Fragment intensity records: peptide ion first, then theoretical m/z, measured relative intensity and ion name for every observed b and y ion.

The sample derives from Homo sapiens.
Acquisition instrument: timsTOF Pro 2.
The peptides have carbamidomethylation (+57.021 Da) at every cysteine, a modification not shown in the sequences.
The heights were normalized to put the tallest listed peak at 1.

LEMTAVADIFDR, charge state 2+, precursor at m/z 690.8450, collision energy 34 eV
243.134(0.330) "b2"
290.146(0.209) "y2"
374.174(0.447) "b3"
437.214(0.040) "y3"
475.222(0.322) "b4"
546.259(0.304) "b5"
550.298(0.146) "y4"
645.328(0.275) "b6"
665.325(0.322) "y5"
716.365(0.190) "b7"
736.362(1.000) "y6"
831.392(0.245) "b8"
835.431(0.842) "y7"
906.468(0.681) "y8"
944.476(0.198) "b9"
1007.516(0.542) "y9"
1138.556(0.311) "y10"
1206.571(0.165) "b11"
1267.599(0.154) "y11"

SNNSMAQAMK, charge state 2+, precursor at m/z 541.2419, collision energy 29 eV
202.082(0.176) "b2"
278.153(0.241) "y2"
316.125(0.176) "b3"
349.190(0.205) "y3"
403.157(0.207) "b4"
477.249(0.189) "y4"
534.198(0.095) "b5"
548.286(0.592) "y5"
605.235(0.108) "b6"
679.327(0.674) "y6"
733.293(0.087) "b7"
766.359(0.712) "y7"
804.331(0.105) "b8"
880.402(1.000) "y8"
935.371(0.091) "b9"
994.444(0.069) "y9"

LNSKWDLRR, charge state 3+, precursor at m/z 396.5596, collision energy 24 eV
222.656(0.404) "y3²⁺"
444.304(0.202) "y3"
480.772(0.678) "y7²⁺"
537.794(1.000) "y8²⁺"
559.331(0.236) "y4"
744.367(0.303) "b6"
745.410(0.072) "y5"

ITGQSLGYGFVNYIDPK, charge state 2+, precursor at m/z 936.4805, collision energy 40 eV
244.166(0.900) "y2"
359.193(0.780) "y3"
400.219(0.640) "b4"
472.277(0.310) "y4"
487.251(0.250) "b5"
600.335(0.840) "b6"
635.340(0.130) "y5"
657.357(0.690) "b7"
749.383(0.110) "y6"
820.420(1.000) "b8"
848.451(0.680) "y7"
877.441(0.670) "b9"
995.520(0.100) "y8"
1024.510(0.490) "b10"
1052.541(0.430) "y9"
1123.578(0.100) "b11"
1215.604(0.670) "y10"
1237.621(0.250) "b12"
1272.626(0.620) "y11"
1385.710(0.100) "y12"
1472.742(0.230) "y13"
1513.769(0.340) "b14"

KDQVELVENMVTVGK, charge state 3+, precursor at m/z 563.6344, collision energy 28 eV
204.134(0.243) "y2"
303.203(0.329) "y3"
317.683(0.367) "y6²⁺"
372.188(0.291) "b3"
404.250(0.405) "y4"
439.226(0.333) "y8²⁺"
471.251(0.286) "b8²⁺"
471.256(0.114) "b4"
503.319(0.329) "y5"
528.272(0.371) "b9²⁺"
593.792(0.148) "b10²⁺"
600.299(0.376) "b5"
609.824(0.295) "y11²⁺"
634.359(0.357) "y6"
643.326(0.262) "b11²⁺"
713.383(0.709) "b6"
748.402(0.505) "y7"
771.895(0.271) "b14²⁺"
812.451(0.757) "b7"
877.445(1.000) "y8"
941.494(0.114) "b8"
976.513(0.252) "y9"
1055.537(0.291) "b9"
1089.597(0.119) "y10"
1186.577(0.138) "b10"
1218.640(0.048) "y11"

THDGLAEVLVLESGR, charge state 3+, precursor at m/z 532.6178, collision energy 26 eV
330.687(0.279) "y6²⁺"
448.215(0.194) "y4"
518.277(0.053) "b10²⁺"
524.246(0.263) "b5"
561.299(1.000) "y5"
595.283(0.178) "b6"
660.367(0.251) "y6"
679.370(0.194) "y13²⁺"
724.326(0.340) "b7"
773.452(0.182) "y7"
823.394(0.259) "b8"
872.520(0.174) "y8"
936.479(0.263) "b9"
1035.547(0.170) "b10"

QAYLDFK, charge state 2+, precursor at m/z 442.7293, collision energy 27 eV
294.181(0.481) "y2"
409.208(0.389) "y3"
522.292(0.154) "y4"
685.356(1.000) "y5"
756.393(0.340) "y6"

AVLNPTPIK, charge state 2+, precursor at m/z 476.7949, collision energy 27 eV
357.250(0.484) "y3"
398.240(0.152) "b4"
458.297(0.242) "y4"
555.350(0.865) "y5"
596.340(0.107) "b6"
669.393(1.000) "y6"
782.477(0.484) "y7"
806.477(0.156) "b8"
881.545(0.173) "y8"

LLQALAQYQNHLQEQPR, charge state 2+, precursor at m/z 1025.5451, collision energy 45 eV
272.172(0.780) "y2"
355.234(0.561) "b3"
539.355(0.517) "b5"
610.392(0.275) "b6"
657.331(0.659) "y5"
738.451(0.824) "b7"
770.416(0.132) "y6"
901.514(0.483) "b8"
907.474(0.439) "y7"
1021.517(1.000) "y8"
1029.573(0.231) "b9"
1149.576(0.286) "y9"
1312.639(0.571) "y10"

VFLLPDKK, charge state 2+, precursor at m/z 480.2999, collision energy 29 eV
247.144(0.290) "b2"
275.208(0.144) "y2"
360.228(0.299) "b3"
390.235(0.129) "y3"
473.312(0.163) "b4"
487.287(0.474) "y4"
600.372(0.567) "y5"
685.392(0.065) "b6"
713.456(1.000) "y6"
860.524(0.359) "y7"

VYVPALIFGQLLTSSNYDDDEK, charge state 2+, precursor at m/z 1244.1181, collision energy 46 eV
362.207(0.833) "b3"
530.297(0.750) "b5"
621.236(0.319) "y5"
643.381(0.306) "b6"
756.465(0.708) "b7"
784.300(0.333) "y6"
903.534(0.417) "b8"
960.555(1.000) "b9"
985.375(0.347) "y8"
1072.406(0.444) "y9"
1088.614(0.681) "b10"
1173.454(0.278) "y10"
1201.698(0.333) "b11"
1286.538(0.319) "y11"
1314.782(0.361) "b12"
1415.830(0.569) "b13"
1502.862(0.167) "b14"
1584.702(0.139) "y14"

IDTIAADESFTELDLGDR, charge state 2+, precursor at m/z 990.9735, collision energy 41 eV
229.118(0.826) "b2"
290.146(0.496) "y2"
330.166(0.417) "b3"
347.167(0.817) "y3"
443.250(0.304) "b4"
460.251(0.722) "y4"
514.287(1.000) "b5"
575.278(0.696) "y5"
585.324(0.739) "b6"
688.362(0.809) "y6"
700.351(0.722) "b7"
817.405(0.409) "y7"
829.394(0.313) "b8"
916.426(0.452) "b9"
918.453(0.513) "y8"
1063.494(0.217) "b10"
1065.521(0.304) "y9"
1152.553(0.383) "y10"
1164.542(0.365) "b11"
1281.596(0.565) "y11"
1293.584(0.209) "b12"
1396.623(0.191) "y12"
1406.669(0.200) "b13"
1467.660(0.435) "y13"
1538.697(0.322) "y14"

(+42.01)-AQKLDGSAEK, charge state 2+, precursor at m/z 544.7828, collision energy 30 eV
434.225(0.368) "y4"
483.293(0.352) "b4"
491.246(0.544) "y5"
598.320(0.464) "b5"
606.273(0.808) "y6"
655.341(0.384) "b6"
719.357(1.000) "y7"
813.410(0.304) "b8"
847.452(0.368) "y8"
942.453(0.432) "b9"
975.511(0.096) "y9"